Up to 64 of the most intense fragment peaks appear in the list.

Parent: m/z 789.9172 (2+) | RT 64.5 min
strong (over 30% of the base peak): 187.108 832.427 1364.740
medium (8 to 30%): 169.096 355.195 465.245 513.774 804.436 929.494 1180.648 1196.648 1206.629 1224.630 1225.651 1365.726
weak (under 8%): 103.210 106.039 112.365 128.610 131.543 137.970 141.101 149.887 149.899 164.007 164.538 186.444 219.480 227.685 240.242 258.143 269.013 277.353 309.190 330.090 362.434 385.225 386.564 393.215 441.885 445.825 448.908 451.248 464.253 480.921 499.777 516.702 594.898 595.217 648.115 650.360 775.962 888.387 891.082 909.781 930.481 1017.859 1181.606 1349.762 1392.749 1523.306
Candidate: [+42.0106]-SKRPSYAPPPTPAPA
Match confidence: 90%
Modifications: acetylation on the N-terminus | Matched intensity: 61% | Cleavages seen: 6 of 14 | Protein match: SWI/SNF-related matrix-associated actin-dependent regulator of chromatin subfamily E member 1 (SMARCE1, Q969G3) | Species: Homo sapiens | Observed mass: 1577.820 Da | Order not shown by the fragments: S1-K2, R3-A7, P10-T11, P12-A13, P14-A15
Explained peaks: y(2) (187.108), b(7) (832.427), a(13) (1364.740), a(11) (1196.648), b(8)++ (465.245), a(7) (804.436), b(11) (1224.630), b(9)++ (513.774), b(8) (929.494), b(11)-H2O (1206.629), y(4) (355.195), y(2)-H2O (169.096), b(2) (258.143), b(13) (1392.749), y(7) (650.360), int(PPPT) (393.215), int(PPTPA) (464.253)

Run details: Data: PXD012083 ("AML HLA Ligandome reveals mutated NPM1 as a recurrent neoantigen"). In terms of species, the sample is from Homo sapiens. Recorded for this sample: material: peripheral blood mononuclear cells; clinical group: acute myeloid leukemia; extract: HLA-bound peptides (immunoprecipitation). Enzyme: none (no digestion step). The peptide ions were fragmented by HCD.